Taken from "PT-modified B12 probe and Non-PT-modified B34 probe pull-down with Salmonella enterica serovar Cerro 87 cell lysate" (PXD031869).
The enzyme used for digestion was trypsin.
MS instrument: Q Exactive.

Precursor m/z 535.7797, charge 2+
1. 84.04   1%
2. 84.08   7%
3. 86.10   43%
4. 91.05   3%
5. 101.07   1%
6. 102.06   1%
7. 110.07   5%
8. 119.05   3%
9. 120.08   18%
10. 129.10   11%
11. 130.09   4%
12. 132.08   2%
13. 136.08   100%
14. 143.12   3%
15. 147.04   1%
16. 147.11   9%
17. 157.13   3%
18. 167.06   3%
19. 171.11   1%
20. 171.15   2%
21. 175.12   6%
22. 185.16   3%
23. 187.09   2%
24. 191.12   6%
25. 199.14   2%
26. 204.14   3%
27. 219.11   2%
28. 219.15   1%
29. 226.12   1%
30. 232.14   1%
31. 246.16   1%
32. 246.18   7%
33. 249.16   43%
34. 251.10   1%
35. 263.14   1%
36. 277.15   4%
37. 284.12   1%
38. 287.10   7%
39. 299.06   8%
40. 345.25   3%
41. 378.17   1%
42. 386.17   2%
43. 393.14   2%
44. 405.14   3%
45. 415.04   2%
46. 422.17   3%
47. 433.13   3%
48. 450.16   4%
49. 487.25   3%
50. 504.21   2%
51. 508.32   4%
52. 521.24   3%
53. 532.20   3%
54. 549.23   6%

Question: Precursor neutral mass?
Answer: Neutral mass: 1069.545 Da; formula: (m/z − 1.00728) × 2.

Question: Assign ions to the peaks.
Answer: Y immonium at 136.08, L/I immonium at 86.10, a2 at 249.16, y1-H2O at 129.10, y1 at 147.11, K-NH3 immonium at 84.08, internal-GND at 287.10, y2 at 246.18, internal-GNDY at 450.16, b2 at 277.15, y1-NH3 at 130.09, y4 at 508.32, y3 at 345.25, internal-LG-CO at 143.12, internal-NDY at 393.14, internal-VV-CO at 171.15, internal-VV at 199.14, internal-LG at 171.11, internal-YV at 263.14, internal-DYV at 378.17

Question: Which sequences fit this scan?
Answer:
  YLGNDYVVK | 99%

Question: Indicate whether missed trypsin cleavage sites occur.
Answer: None were missed.